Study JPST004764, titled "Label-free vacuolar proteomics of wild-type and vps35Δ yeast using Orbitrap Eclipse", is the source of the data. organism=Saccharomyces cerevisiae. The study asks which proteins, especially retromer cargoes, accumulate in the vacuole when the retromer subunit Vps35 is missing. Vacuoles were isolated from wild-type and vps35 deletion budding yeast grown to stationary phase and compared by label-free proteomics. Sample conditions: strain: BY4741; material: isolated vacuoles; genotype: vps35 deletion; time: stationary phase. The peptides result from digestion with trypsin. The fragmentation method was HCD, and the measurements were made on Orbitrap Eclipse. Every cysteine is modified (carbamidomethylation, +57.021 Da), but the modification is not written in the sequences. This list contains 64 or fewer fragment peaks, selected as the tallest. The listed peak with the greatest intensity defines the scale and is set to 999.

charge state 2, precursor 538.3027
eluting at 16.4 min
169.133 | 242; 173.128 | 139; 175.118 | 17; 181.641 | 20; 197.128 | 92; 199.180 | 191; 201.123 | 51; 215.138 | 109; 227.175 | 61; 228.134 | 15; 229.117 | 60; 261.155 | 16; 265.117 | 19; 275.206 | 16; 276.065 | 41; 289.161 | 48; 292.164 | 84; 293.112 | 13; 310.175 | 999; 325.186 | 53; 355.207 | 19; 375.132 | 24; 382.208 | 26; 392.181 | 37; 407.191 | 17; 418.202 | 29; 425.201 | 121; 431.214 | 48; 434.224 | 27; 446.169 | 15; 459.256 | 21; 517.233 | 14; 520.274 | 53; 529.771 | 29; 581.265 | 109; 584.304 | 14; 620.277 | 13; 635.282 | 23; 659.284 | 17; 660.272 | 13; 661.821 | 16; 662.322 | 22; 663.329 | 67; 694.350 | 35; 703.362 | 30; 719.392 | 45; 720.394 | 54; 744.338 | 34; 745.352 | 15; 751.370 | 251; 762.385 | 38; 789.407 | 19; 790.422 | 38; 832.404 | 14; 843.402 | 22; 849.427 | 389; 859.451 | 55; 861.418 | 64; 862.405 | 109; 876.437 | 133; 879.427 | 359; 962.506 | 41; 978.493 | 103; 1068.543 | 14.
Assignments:
y4+	434.224
y6+ +TQ	663.329
y7+ +V	762.385
y8+ +S	849.427
y9+ +I	962.506
b2+ +II	227.175
y8-NH3+	832.404
a2+	199.180
Putative IDs:
  IISVTQSAEK, 99%
Modified residues: none; Formula: C46H82N12O17; Share of listed intensity explained: 17%; Backbone bonds with an ion: 5 of 9; Organism: Saccharomyces cerevisiae; Observed mass: 1074.591 Da
Likely also present: CDVAVNYAGGLHHAK, 3+, precursor 537.93. Ions: b2+ 276.065, y3+ 355.207, b3+ 375.132, b4+ 446.169, y7+ 719.392